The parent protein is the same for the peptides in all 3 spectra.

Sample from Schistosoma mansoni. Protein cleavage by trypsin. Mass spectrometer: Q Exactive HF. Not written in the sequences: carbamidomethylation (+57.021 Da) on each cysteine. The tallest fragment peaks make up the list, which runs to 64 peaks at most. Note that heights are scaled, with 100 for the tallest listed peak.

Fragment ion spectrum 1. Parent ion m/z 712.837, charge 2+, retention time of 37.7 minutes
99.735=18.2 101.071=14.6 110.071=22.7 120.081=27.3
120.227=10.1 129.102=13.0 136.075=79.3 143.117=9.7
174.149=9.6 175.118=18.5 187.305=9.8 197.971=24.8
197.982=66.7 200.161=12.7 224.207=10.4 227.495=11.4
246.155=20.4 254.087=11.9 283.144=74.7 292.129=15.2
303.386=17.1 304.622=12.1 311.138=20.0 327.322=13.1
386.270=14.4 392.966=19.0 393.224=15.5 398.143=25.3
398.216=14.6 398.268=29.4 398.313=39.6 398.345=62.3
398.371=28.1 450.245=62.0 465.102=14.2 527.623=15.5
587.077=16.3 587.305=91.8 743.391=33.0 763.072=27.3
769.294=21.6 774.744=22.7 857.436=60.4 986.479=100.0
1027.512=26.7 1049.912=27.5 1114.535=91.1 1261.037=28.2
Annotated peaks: y1 +R (175.118); y2 +A (246.155); y3 +F (393.224); y4 +G (450.245); y5 +H (587.305); y7 +GV (743.391); y8 +N (857.436); y9 +E (986.479); y10 +Q (1114.535); b2 +YF (311.138); a2 (283.144); immonium Q (101.071); immonium H (110.071); immonium F (120.081); immonium Y (136.075)
Sequences that fit:
* YFQENGVHGFAR: almost certain, 99%

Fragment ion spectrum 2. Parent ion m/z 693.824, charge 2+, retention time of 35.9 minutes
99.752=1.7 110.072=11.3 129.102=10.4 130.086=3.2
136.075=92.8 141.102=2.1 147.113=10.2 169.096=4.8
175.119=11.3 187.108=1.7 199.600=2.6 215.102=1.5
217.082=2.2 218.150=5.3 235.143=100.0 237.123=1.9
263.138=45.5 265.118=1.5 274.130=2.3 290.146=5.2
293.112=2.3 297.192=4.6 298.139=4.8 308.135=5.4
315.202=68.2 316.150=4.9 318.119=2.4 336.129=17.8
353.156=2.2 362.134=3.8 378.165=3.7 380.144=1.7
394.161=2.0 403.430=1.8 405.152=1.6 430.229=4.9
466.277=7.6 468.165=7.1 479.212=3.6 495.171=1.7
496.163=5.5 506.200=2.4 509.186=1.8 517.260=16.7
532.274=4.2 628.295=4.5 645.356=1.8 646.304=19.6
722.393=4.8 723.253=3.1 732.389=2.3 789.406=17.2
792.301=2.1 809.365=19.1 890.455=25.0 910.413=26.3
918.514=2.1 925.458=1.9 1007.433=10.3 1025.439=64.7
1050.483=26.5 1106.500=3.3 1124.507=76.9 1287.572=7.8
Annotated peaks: y1 +K (147.113); y2 +A (218.150); y3 +P (315.202); y4 +D (430.229); y5 +S (517.260); y6 +E (646.304); y7 +Y (809.365); y8 +T (910.413); y9 +D (1025.439); y10 +V (1124.507); y11 +Y (1287.572); b2 +VY (263.138); y1-H2O (129.102); y1-NH3 (130.086); y3-H2O (297.192); y6-H2O (628.295); y9-H2O (1007.433); y10-H2O (1106.500); a2 (235.143); int. PA-CO (141.102); int. PA (169.096); int. VD-CO (187.108); int. VD (215.102); int. DT (217.082); int. TY-CO (237.123); int. TY (265.118); int. YE (293.112); int. VDT-H2O (298.139); int. VDT (316.150); int. DTY-H2O (362.134); int. YVD (378.165); int. DTY (380.144); int. TYE (394.161); int. YVDT (479.212); int. YESD (495.171); int. DTYE (509.186); immonium Y (136.075)
Sequences that fit:
* VYVDTYESDPAK: almost certain, 99%

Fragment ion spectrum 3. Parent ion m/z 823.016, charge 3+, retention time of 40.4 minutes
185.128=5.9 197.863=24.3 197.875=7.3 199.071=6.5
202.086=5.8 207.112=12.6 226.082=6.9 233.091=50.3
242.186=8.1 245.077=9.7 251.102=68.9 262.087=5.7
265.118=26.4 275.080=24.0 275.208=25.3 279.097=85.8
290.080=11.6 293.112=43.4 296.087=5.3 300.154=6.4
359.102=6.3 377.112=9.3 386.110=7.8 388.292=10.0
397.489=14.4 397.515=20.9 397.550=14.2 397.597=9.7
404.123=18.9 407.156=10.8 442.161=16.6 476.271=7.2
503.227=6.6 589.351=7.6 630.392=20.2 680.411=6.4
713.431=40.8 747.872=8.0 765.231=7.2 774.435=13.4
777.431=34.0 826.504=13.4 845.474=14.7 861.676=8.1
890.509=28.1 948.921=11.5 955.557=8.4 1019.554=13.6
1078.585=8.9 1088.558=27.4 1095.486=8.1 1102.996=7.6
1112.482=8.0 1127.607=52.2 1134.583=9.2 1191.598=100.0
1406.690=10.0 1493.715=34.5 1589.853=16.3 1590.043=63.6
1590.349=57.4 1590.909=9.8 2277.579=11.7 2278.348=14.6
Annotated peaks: y2 +KK (275.208); y3 +L (388.292); y5 +NQ (630.392); y6 +M[+15.9949] (777.431); y7 +I (890.509); y8 +E (1019.554); y9 +D (1134.583); y10 +G (1191.598); y12 +SQ (1406.690); y13 +S (1493.715); y16++ +NCE (948.921); b2 +YD (279.097); b3 +Y (442.161); y6-CH4SO (713.431); y8-CH4SO (955.557); y10-CH4SO (1127.607); a2 (251.102); int. CES-H2O (359.102); int. CES (377.112); int. ENC-H2O (386.110); int. ENC (404.123); int. YEN (407.156); int. IM[+15.9949]NQ (503.227)
Sequences that fit:
* YDYENCESSQGDEIM[+15.9949]NQLKK: almost certain, 99%
Probably mixed in: LADEEDQAANLTEVK, 2+, precursor 823.40. Ions: b2 (185.128); b3 (300.154); y4 (476.271); y5 (589.351); y7 (774.435); y8 (845.474); y10 (1088.558)

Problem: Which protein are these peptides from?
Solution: phosphoglucomutase (alpha-D-glucose-1,6-bisphosphate-dependent) (A0A5K4FE41).

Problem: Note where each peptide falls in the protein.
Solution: YFQENGVHGFAR (526-537), YDYENCESSQGDEIMNQLKK (637-656), VYVDTYESDPAK (726-737).

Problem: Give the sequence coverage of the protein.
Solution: The protein has 772 residues and they cover 44 of them (6%).